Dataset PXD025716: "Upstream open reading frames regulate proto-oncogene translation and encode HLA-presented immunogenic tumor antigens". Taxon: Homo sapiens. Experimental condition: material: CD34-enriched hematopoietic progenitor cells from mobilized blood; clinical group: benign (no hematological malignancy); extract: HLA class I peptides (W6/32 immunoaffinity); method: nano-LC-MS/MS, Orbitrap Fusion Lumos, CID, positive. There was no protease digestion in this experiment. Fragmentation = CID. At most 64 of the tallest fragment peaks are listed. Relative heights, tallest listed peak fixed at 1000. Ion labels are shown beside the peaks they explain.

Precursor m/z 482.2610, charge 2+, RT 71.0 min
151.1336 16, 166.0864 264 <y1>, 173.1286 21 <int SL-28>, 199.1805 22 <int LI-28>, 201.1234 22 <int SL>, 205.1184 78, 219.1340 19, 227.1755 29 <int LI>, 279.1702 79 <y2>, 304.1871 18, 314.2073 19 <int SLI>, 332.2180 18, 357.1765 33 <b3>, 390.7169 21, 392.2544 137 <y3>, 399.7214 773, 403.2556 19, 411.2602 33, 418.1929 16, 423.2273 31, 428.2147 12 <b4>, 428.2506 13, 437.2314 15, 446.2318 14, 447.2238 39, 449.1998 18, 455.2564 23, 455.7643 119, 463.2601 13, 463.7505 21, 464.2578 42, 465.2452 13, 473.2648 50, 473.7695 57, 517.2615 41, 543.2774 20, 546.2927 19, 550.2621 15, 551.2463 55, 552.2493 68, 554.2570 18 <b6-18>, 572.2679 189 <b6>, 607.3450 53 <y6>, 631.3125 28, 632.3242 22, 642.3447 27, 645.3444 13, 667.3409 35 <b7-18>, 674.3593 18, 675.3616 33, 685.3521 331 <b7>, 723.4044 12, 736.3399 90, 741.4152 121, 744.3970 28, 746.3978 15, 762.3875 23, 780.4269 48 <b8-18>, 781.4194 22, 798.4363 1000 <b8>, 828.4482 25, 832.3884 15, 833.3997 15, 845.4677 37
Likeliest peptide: QEVAGSLIF (55%) / NEISQLIF (45%)
Observed mass: 962.507 Da